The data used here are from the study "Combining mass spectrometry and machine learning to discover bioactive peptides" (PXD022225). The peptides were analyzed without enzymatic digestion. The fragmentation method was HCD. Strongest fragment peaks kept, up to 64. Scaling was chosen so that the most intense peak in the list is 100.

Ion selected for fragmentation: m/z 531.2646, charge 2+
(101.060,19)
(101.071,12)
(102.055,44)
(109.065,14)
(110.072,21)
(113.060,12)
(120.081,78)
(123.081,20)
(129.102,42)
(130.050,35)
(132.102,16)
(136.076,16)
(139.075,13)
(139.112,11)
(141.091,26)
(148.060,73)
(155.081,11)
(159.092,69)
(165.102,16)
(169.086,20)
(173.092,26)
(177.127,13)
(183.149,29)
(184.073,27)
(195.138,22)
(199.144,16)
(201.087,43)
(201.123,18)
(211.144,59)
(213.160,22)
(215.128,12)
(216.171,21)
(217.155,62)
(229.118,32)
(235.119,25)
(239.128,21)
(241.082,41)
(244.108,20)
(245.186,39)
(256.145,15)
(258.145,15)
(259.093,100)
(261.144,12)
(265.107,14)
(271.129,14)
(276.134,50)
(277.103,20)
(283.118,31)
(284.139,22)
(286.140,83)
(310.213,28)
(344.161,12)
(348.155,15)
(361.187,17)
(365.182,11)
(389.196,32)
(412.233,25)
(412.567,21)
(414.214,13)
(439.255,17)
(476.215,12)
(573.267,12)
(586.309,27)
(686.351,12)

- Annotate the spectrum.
  * 101.071 = imm. Q
* 102.055 = imm. E
* 120.081 = imm. F
* 130.050 = y1-18
* 148.060 = y1
* 173.092 = a2
* 201.087 = b2
* 259.093 = y2-18
* 277.103 = y2
* 310.213 = int PLV
* 348.155 = b3
* 439.255 = int PLVE
* 476.215 = b4
* 573.267 = b5
* 586.309 = y5
* 686.351 = b6

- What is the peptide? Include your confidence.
  AEFQPLVEE (0.99)

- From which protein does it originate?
  Albumin (Alb, P07724), residues 399 to 407.

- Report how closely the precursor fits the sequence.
  From the calculated m/z, 531.2611, an error of +6.5 ppm follows.